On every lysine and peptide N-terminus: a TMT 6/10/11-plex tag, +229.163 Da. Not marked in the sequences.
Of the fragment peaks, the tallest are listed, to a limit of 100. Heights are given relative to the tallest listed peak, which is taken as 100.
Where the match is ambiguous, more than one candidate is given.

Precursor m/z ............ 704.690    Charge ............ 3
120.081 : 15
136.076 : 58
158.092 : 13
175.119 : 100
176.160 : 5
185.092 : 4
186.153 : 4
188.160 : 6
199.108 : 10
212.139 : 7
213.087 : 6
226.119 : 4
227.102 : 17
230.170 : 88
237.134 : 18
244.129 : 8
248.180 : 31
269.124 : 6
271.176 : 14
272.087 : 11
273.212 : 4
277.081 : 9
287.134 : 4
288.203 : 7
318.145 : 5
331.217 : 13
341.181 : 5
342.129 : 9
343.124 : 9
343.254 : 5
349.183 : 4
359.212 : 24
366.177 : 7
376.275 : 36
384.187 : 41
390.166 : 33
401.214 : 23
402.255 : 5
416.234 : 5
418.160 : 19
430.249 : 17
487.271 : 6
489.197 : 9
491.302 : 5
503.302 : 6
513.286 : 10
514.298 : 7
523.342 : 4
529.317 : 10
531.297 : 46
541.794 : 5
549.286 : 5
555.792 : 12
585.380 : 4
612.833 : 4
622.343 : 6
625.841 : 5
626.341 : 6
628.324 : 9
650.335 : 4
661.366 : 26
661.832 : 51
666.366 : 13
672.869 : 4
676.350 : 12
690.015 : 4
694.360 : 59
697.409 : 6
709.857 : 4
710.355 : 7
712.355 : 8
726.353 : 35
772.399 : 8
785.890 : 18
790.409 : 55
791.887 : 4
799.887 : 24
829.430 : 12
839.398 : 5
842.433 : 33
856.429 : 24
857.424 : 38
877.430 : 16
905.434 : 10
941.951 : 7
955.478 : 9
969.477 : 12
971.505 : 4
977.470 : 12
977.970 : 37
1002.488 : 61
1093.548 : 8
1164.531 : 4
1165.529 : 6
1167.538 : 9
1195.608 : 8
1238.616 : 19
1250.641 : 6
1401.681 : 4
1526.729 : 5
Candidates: {"EATYYPRPDEFLPER": "almost certain"}
Modified residues: only the fixed ones | Calculated mass: 2111.0527 Da | Share of listed intensity explained: 67% | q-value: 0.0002 | Stretches of unproven order: P6-R7, P13-E14
Assigned peaks:
175.119 y1
230.170 whole tag
1002.488 y8
694.360 b4
136.076 imm(Y)
790.409 y6
661.832 b9++
531.297 b3
384.187 y3-NH3
857.424 b5
726.353 b10++
661.366 y5
799.887 b11++
856.429 b12++
359.212 b1
401.214 y3
1238.616 y10-NH3
227.102 int PE
430.249 b2
877.430 y14++
120.081 imm(F)
666.366 a4
158.092 y1-NH3
331.217 a1
969.477 b14++
555.792 b7++
676.350 b4-H2O
829.430 a5
513.286 b3-H2O
199.108 int PE-CO
905.434 y7
342.129 int PDE
628.324 y10++
489.197 int PDEF
772.399 y6-H2O
1093.548 b7-NH3
514.298 y4
710.355 y11++ M+1
213.087 int PD
503.302 a3
402.255 a2
709.857 y11++
287.134 y2-NH3
1401.681 y11-NH3
185.092 int PD-CO

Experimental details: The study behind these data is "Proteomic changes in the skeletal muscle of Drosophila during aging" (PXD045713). Organism of origin: Drosophila melanogaster. Sample conditions: run type: fraction series; strain: w1118; material: thorax (skeletal muscle), male; mixed conditions: age 1 week and 8 weeks; fraction: 8. Digestion was done with trypsin. Fragmentation was carried out by HCD, with Orbitrap Fusion as the instrument.